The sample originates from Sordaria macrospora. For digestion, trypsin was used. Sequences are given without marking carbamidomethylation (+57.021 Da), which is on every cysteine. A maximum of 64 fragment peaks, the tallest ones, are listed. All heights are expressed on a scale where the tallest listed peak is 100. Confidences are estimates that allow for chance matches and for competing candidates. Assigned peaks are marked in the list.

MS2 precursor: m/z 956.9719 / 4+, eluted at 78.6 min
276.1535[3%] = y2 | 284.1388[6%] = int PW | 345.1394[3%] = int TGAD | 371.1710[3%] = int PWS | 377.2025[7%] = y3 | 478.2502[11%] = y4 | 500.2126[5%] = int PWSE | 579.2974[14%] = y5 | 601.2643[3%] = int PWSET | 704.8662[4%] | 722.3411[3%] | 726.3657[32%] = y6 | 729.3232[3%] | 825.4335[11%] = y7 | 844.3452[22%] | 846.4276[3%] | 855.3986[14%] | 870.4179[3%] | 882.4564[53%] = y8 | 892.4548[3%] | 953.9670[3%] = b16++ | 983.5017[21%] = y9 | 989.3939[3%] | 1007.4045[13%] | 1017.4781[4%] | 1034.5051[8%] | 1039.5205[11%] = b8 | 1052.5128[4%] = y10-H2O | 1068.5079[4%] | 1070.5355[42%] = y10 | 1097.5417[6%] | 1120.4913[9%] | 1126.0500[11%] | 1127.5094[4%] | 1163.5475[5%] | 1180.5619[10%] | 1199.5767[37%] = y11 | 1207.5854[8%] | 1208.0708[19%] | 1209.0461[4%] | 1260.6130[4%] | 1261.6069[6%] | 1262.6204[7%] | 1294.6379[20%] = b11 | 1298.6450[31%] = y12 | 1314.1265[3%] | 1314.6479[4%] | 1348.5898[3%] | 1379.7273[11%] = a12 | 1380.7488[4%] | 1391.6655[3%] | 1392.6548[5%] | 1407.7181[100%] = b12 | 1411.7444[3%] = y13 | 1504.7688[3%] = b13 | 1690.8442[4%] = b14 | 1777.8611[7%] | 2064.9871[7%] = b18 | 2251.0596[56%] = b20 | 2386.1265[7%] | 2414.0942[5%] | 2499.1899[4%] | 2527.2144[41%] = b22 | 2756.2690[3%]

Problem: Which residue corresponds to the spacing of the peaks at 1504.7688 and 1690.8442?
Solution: gap=186.0754; residue=tryptophan (W); residue mass=186.0793

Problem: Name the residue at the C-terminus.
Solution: Lysine, i.e. K.

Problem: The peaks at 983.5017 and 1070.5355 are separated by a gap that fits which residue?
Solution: A difference of 87.0338 is observed; it matches serine (S), residue mass 87.0320.

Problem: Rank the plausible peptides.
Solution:
1. VKFYTERDPSAIPWSETGADYIVESTGVFTTTEK	very strong, 99%

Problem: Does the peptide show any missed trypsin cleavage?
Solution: Yes, 2: after K2 and R7.

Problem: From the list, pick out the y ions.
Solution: y2, y3, y4, y5, y6, y7, y8, y9, y10, y11, y12 and y13.

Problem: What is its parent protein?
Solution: Glyceraldehyde-3-phosphate dehydrogenase (GPD, Q8WZN0), residues 73 to 106.

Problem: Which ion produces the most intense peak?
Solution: mz=1407.7181; ion=b12; description=the first 12 residues (VKFYTERDPSAI), charge 1+